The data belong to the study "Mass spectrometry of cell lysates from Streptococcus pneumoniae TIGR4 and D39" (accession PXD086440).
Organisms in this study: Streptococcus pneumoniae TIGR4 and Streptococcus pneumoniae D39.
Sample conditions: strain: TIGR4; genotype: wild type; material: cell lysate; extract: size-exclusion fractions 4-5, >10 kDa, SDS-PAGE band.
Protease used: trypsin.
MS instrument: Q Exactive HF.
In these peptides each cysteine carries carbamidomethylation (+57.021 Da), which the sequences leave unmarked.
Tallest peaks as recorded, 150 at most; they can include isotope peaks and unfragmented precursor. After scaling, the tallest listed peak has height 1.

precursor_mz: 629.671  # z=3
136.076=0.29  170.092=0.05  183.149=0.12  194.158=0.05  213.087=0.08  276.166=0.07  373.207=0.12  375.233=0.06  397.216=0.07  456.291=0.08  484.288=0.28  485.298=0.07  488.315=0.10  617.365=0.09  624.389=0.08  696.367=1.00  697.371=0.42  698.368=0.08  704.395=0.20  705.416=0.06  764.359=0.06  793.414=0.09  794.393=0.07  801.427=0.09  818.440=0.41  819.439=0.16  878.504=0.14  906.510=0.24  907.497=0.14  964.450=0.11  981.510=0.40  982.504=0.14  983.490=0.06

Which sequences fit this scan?
- RDVLPDPLYNSQ[Deamidated]LVTR: 98%

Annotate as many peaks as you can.
136.076 -> imm(Y); 213.087 -> int PD; 276.166 -> y2; 375.233 -> y3; 397.216 -> b7^2; 456.291 -> a4; 484.288 -> b4; 488.315 -> y4; 617.365 -> y5; 696.367 -> b6; 697.371 -> b6 iso1; 698.368 -> b6 iso2; 704.395 -> y6; 793.414 -> b7; 801.427 -> y7-17; 818.440 -> y7; 819.439 -> y7 iso1; 906.510 -> b8; 981.510 -> y8; 982.504 -> y8 iso1

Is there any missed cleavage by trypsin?
1 (after R1).

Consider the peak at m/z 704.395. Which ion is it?
m/z 704.395 is identified as y6, representing the last 6 residues (SQLVTR), charge 1+.